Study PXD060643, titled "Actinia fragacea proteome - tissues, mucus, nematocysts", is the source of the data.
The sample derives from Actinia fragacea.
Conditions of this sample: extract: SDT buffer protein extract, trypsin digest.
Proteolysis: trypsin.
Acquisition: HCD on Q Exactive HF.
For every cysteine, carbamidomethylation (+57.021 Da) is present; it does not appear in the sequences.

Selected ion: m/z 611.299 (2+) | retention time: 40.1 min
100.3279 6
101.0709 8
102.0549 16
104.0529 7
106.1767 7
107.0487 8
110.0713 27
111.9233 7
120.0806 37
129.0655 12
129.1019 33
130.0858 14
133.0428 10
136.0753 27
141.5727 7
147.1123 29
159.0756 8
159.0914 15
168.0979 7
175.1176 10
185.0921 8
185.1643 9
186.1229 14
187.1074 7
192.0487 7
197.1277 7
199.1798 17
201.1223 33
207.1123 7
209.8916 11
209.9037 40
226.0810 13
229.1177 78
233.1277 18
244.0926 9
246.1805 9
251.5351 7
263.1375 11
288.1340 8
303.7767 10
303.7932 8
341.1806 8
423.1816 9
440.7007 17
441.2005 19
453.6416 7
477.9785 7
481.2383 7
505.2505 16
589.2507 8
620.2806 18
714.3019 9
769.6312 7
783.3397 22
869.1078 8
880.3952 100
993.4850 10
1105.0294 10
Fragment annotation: 175.1176 = y1 +R, 505.2505 = y4 +ACV, 620.2806 = y5 +D, 783.3397 = y6 +Y, 880.3952 = y7 +P, 440.7007 = y7++, 993.4850 = y8 +I, 229.1177 = b2 +VE, 201.1223 = a2, 102.0549 = imm(E), 133.0428 = imm(C(cam)), 136.0753 = imm(Y), 441.2005 = y7++ isotope
Leading candidate: VEIPYDACVR [almost certain]
Formula: C53H84N14O17S; Calculated monoisotopic mass: 1220.5860 Da; Explained intensity: 41%; Backbone bonds with an ion: 6 of 9; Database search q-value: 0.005; Protein match: FK506-binding protein 5-like (LOC116290839, A0A6P8HFQ2)